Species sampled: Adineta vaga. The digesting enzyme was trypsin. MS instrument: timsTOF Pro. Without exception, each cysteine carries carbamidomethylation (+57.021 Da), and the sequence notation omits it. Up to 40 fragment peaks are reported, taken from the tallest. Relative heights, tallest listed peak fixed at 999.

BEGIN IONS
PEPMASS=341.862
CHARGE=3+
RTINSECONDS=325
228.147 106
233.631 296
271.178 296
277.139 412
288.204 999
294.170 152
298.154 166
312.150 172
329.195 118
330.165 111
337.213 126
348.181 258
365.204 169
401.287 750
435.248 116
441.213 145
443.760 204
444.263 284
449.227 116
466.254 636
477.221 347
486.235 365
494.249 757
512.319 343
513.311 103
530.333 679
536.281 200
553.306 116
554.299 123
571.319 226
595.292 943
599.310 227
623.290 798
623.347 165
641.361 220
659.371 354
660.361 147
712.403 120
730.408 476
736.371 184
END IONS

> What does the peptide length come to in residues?
Residues: 8.

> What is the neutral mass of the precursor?
With 1.00728 as the proton mass, (m/z − 1.00728) × 3 = 1022.564 Da.

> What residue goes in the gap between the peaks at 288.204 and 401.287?
Gap: 113.083 | Match: leucine or isoleucine (L/I) | Residue mass: 113.084

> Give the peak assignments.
{"288.204": "y2", "401.287": "y3", "530.333": "y4", "659.371": "y5", "730.408": "y6", "443.760": "y7++", "294.170": "b2", "365.204": "b3", "494.249": "b4", "623.290": "b5", "312.150": "b5++", "736.371": "b6", "271.178": "y2-NH3", "512.319": "y4-H2O", "513.311": "y4-NH3", "641.361": "y5-H2O", "712.403": "y6-H2O", "435.248": "y7-NH3++", "277.139": "b2-NH3", "348.181": "b3-NH3", "477.221": "b4-NH3", "337.213": "a3", "466.254": "a4", "595.292": "a5", "228.147": "RA internal"}

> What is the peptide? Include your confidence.
HRAEEIIR
Estimated confidence: very high, 99%
Other candidates: -

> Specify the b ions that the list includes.
b2, b3, b4, b5 and b6.

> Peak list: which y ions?
y2, y3, y4, y5, y6 and y7.

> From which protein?
Uncharacterized protein (EDS130_LOCUS17253, A0A814KCL6, Adineta ricciae), residues 325 to 332 (shared; other genes: 6).